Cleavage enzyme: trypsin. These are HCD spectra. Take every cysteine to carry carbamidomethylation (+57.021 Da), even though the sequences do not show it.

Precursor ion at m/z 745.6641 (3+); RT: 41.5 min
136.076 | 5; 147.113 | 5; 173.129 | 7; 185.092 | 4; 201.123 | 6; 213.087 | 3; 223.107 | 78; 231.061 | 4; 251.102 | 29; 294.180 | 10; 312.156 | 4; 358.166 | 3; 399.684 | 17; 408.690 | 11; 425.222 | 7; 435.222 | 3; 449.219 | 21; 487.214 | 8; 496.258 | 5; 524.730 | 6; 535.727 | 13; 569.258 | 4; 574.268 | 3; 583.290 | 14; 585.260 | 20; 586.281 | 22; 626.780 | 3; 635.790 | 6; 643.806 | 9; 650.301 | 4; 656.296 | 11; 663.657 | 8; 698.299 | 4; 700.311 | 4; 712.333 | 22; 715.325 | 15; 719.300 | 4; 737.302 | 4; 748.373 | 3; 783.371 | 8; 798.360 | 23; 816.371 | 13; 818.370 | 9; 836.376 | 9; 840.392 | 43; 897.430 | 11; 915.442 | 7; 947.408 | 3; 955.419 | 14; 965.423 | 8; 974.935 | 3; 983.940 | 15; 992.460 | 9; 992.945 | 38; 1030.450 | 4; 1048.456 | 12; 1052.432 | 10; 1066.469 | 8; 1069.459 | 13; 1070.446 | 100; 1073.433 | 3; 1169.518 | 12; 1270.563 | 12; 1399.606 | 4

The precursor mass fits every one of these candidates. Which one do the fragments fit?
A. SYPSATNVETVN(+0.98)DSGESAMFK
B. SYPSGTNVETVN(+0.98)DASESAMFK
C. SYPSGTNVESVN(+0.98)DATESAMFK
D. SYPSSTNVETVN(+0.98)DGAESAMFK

The answer is D.

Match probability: 99%
Fragment assignments:
immonium Y: 136.076
y1: 147.113
int(TV-CO): 173.129
int(PS): 185.092
int(TV): 201.123
a2: 223.107
int(N(+0.98)D): 231.061
b2: 251.102
y2: 294.180
y3: 425.222
int(PSSTN): 487.214
y4: 496.258
y10++: 535.727
y5: 583.290
y11++: 585.260
int(PSSTNV): 586.281
y12-H2O++: 626.780
y12++: 635.790
y13++: 700.311
y6: 712.333
b7-H2O: 719.300
y7: 783.371
b8-H2O: 818.370
b8: 836.376
y8: 840.392
b9-H2O: 947.408
y9: 955.419
b9: 965.423
y19-H2O++: 983.940
y19++: 992.945
b10-H2O: 1048.456
y10-H2O: 1052.432
b10: 1066.469
y10: 1070.446
y11: 1169.518
y12: 1270.563
y13: 1399.606